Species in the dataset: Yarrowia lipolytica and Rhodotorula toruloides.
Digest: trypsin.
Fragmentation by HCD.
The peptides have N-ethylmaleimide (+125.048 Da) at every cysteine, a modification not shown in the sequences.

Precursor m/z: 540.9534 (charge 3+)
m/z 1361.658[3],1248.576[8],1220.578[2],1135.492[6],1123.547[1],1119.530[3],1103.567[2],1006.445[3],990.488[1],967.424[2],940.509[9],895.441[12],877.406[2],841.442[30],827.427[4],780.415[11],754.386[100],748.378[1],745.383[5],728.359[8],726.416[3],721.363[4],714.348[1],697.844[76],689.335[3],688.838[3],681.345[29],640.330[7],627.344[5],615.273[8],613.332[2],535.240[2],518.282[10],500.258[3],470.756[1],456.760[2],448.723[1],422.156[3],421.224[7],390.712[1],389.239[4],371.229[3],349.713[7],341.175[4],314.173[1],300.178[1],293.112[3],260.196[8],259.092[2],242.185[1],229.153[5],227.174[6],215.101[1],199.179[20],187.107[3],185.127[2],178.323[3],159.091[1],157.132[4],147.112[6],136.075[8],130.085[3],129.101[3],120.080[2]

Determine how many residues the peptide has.
Peptide length = 13 residues.

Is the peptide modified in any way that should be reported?
No modifications to list.

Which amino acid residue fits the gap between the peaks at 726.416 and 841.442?
That is a gap of 115.026, so it matches aspartate (D) (residue mass 115.027).

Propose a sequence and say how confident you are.
ILDREVDVYEELK
Reliability: 0.99

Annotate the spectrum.
y1 147.112
y2 260.196
y3 389.239
y4 518.282
y5 681.345
y5++ 341.175
y6 780.415
y6++ 390.712
y7 895.441
y9 1123.547
y10++ 640.330
y11++ 697.844
y12++ 754.386
b2 227.174
b5 627.344
b5++ 314.173
b6 726.416
b7 841.442
b7++ 421.224
b8 940.509
b8++ 470.756
b9 1103.567
b11 1361.658
y1-H2O 129.101
y1-NH3 130.085
y2-H2O 242.185
y3-H2O 371.229
y11-H2O++ 688.838
y11-NH3++ 689.335
y12-H2O++ 745.383
a2 199.179
internal VD-CO 187.107
internal VD 215.101
internal EE 259.092
internal YE 293.112
internal YEE 422.156
internal YEEL 535.240
imm. Y 136.075

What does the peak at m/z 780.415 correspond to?
The peak at m/z 780.415 comes from y6, that is, the last 6 residues (VYEELK), charge 1+.

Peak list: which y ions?
y1, y2, y3, y4, y5, y6, y7, y9, y10, y11 and y12.